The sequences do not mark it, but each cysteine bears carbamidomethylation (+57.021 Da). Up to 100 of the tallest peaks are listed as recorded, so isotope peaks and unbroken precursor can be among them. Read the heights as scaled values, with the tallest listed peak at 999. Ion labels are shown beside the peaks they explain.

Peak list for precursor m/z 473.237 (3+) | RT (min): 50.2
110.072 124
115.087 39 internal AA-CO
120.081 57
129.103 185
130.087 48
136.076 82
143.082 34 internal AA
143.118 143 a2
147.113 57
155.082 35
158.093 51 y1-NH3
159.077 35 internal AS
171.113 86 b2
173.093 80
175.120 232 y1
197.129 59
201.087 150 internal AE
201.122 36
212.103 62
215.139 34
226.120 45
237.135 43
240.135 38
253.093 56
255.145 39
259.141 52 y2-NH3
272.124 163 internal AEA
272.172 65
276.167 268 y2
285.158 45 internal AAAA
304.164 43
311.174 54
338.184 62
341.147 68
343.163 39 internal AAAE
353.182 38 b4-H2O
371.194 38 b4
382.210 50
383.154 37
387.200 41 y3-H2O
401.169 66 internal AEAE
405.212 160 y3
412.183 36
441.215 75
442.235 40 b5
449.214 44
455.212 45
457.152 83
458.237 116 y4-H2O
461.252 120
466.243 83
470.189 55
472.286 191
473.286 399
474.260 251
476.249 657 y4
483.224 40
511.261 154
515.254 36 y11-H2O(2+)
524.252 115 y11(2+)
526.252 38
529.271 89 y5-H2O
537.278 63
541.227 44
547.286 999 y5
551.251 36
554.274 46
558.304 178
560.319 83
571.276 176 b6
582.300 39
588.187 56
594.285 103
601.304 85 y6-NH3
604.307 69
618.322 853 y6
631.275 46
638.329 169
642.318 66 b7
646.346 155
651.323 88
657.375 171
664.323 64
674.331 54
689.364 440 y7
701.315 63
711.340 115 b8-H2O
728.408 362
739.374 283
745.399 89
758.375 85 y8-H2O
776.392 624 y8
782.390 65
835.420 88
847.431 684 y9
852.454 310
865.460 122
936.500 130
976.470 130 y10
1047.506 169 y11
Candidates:
1. AVAEAEASAAAAETR (0.99)
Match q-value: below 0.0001 | From protein: Thioredoxin domain protein (BN1205_075635, A0A0F7UZN1) | Residues: 143-157 | Taxon: Toxoplasma gondii | Observed mass: 1416.689 Da
Likely interfering peptide: ATVHDPETGKLTTAQYR (4+), giving 173.093 is b2, 338.184 is y2, 466.243 is y3, 537.278 is y4, 638.329 is y5, 739.374 is y6

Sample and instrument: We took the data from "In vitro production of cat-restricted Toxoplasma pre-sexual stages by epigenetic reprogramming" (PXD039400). Species listed for the study: Homo sapiens and Toxoplasma gondii RH. Peptides were produced with trypsin as the protease. For these measurements the instrument was Q Exactive HF.